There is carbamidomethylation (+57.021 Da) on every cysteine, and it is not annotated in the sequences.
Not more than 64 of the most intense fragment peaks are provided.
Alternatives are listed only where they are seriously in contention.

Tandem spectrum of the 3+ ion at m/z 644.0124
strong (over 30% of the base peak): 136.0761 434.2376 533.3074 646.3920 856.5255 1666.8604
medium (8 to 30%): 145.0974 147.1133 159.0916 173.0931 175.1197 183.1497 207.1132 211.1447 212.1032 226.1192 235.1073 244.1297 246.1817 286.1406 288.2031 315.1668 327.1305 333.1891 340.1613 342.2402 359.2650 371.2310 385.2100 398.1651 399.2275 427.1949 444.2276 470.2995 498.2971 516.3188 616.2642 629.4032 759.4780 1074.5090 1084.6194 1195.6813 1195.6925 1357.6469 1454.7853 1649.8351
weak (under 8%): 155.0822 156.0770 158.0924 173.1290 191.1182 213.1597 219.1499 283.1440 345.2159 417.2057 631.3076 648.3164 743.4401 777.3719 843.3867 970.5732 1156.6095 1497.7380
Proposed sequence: TAAFAWSPGANPLLVTGTR
Reliability: almost certain
PTMs: none; Mass error: +2.3 ppm; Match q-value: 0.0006; From protein: Protein transport protein SEC31 (SMACR_06728, A0A8S8ZL78); Position in protein: 10-28; Protein's organism: Sordaria macrospora; Measured neutral mass: 1929.015 Da; Order not shown by the fragments: T1-A2, F4-W6, P8-A10, G17-T18
Matched peaks: 145.0974 = a2, 155.0822 = b2-H2O, 158.0924 = y1-NH3, 159.0916 = Imm-W, 173.0931 = b2, 175.1197 = y1, 183.1497 = int. PL-CO, 211.1447 = int. PL, 212.1032 = int. NP, 213.1597 = int. LV, 226.1192 = b3-H2O, 244.1297 = b3, 333.1891 = y3, 340.1613 = int. PGAN, 371.2310 = int. LVTG, 417.2057 = y4-NH3, 434.2376 = y4, 444.2276 = b5-H2O, 533.3074 = y5, 646.3920 = y6, 648.3164 = b6, 759.4780 = y7, 856.5255 = y8, 970.5732 = y9, 1074.5090 = b11, 1195.6813 = y12

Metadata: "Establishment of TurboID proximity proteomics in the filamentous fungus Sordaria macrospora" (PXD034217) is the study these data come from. Organism: Sordaria macrospora. Experimental condition: material: mycelium; medium: Sordaria Westergaard's medium with 50 nM biotin and 40 mg/L arginine; time: 4 days growth; treatment: biotin boost 10 µM, 30 min; extract: biotin affinity purification (Strep-Tactin). Peptides were generated by digestion with trypsin. Spectra from Q Exactive HF. Charge deconvolution was applied to those fragments whose charge was readable.